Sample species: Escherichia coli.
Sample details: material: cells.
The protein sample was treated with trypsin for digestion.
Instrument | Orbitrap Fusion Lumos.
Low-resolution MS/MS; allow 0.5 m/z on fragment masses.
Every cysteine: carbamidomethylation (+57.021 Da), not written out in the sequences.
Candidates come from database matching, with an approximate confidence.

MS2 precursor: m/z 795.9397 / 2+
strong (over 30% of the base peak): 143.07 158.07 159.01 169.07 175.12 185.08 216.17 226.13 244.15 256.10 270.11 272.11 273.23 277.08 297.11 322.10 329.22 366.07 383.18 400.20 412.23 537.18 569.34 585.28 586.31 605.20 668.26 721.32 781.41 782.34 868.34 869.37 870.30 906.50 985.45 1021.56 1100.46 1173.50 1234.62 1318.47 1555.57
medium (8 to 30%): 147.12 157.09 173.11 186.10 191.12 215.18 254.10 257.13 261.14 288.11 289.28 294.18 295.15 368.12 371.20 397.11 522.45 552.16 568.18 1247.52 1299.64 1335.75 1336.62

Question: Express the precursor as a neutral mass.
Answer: Evaluating 2 × (m/z − 1.00728) gives 1589.865 Da.

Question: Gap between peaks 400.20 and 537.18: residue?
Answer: The gap amounts to 136.98; the matching residue is histidine (H) at residue mass 137.06.

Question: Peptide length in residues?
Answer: The peptide has 15 residues.

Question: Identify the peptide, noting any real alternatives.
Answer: [+43.0058]-VLTGGVDANALHRPK (85%)

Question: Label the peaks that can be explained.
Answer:
mz,ion
147.12,y1
244.15,y2
400.20,y3
537.18,y4
721.32,y6
906.50,y8
1021.56,y9
1234.62,y12
1335.75,y13
668.26,y13++
143.07,b1
256.10,b2
226.13,y2-H2O
397.11,b4-NH3
552.16,b6-H2O
1173.50,b12-H2O
329.22,a3
1336.62,y13 isotope

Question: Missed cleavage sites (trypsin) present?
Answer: None present.

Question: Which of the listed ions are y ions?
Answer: y1, y2, y3, y4, y6, y8, y9, y12 and y13.

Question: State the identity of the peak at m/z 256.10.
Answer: For m/z 256.10, the assignment is b2: the first 2 residues (VL), charge 1+.